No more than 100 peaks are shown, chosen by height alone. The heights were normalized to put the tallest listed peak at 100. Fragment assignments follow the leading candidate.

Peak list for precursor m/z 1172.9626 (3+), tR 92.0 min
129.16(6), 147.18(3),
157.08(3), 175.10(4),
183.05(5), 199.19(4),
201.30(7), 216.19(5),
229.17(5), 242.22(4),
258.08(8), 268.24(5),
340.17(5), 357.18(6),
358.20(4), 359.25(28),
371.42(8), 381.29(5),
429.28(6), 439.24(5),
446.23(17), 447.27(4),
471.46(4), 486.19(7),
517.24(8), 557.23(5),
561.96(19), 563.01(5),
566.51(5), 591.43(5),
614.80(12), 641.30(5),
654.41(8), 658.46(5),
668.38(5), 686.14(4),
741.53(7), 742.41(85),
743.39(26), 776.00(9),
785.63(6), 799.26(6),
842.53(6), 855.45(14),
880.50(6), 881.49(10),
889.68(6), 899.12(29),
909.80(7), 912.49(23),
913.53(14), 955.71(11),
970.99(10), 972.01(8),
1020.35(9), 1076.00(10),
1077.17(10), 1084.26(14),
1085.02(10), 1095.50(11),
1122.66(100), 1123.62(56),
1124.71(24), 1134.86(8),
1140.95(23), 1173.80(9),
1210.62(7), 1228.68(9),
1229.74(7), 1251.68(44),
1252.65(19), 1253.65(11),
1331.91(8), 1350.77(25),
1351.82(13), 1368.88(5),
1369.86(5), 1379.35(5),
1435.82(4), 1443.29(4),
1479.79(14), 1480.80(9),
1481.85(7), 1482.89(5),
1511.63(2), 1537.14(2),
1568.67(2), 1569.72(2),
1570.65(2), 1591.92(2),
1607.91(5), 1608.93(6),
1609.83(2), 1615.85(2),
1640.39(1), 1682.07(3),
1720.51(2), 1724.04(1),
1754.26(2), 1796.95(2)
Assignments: {"175.10": "y1 +R", "359.25": "y3 +PS", "446.23": "y4 +S", "517.24": "y5 +A", "742.41": "y7 +PQ", "855.45": "y8 +L", "912.49": "y9 +G", "1122.66": "y11 +PL", "561.96": "y11^2+", "1251.68": "y12 +E", "1350.77": "y13 +V", "1479.79": "y14 +E", "1607.91": "y15 +Q", "880.50": "b9", "1210.62": "b13", "1481.85": "b16 +SAL", "741.53": "b16^2+", "1682.07": "b18 +SL", "1796.95": "b19 +D", "899.12": "b19^2+", "955.71": "b20^2+ +L", "1084.26": "b22^2+ +QE", "1331.91": "b27^2+", "157.08": "y1-H2O", "429.28": "y4-NH3", "776.00": "b17-H2O^2+", "1379.35": "b28-H2O^2+", "199.19": "a2", "447.27": "y4 iso1", "743.39": "y7 iso1", "913.53": "y9 iso1", "1123.62": "y11 iso1", "1252.65": "y12 iso1", "1351.82": "y13 iso1", "1480.80": "y14 iso1", "1482.89": "b16 iso1", "1608.93": "y15 iso1"}
Assignment: LISKGPGQVSTAASALSLDLQEVEPLGLPQASPSR [0.98]
Formula: C153H258N42O52 | Calculated monoisotopic mass: 3515.8835 Da | Explained intensity: 63% | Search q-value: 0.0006 | Precursor neutral mass: 3515.866 Da | Stretches of unproven order: L1-V9, S10-A13, S14-L16, S17-L18, P25-L26, P29-Q30, P33-S34

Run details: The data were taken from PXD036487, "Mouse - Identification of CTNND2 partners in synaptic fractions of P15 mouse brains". Organism: Mus musculus. Experimental condition: strain: Swiss; material: brain synaptic membrane fraction; time: postnatal day 15. The protease here was trypsin. Spectra were acquired by HCD fragmentation; the instrument was Orbitrap Fusion. Fragment masses are of low resolution, good to about 0.5 m/z.